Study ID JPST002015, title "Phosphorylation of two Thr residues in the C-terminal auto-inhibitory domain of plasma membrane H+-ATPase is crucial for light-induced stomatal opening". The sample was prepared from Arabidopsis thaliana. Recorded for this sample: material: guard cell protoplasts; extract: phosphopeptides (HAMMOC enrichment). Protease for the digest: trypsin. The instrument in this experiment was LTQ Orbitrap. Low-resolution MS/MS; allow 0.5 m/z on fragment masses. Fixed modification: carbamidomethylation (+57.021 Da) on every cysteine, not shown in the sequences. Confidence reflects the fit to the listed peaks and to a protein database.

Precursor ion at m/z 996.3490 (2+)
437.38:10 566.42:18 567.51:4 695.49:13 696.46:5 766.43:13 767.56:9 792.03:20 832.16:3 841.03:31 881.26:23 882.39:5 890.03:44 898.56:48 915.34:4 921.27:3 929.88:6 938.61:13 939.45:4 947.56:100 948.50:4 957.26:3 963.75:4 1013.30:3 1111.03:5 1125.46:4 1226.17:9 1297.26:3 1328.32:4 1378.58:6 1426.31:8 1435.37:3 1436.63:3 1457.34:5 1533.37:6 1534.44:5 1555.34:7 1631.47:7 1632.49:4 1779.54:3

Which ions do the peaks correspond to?
y3 437.38 | y4 566.42 | y6 766.43 | y7 881.26 | y9 1125.46 | y13 1631.47 | y14++ 890.03 | b9 1111.03 | b10 1226.17 | b11 1297.26 | b12 1426.31 | b13 1555.34 | y13-H3PO4 1533.37 | y14-H3PO4++ 841.03 | y15-H3PO4 1779.54 | b9-H3PO4 1013.30 | b12-H3PO4 1328.32 | b13-H3PO4 1457.34 | y5 or y11-H2O++ 695.49 | precursor-H3PO4++ 947.56 | y4 isotope 567.51 | y7 isotope 882.39 | y13-H3PO4 isotope 1534.44 | y13 isotope 1632.49

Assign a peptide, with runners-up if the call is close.
NVFGS(ph)S(ph)DDEDAEEYVR (prob. 0.99)

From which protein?
Protein LEO1 homolog (VIP4, Q9FNQ0), residues 170 to 185 (shared; other genes: 2).

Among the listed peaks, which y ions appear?
y3, y4, y6, y7, y9, y13 and y14.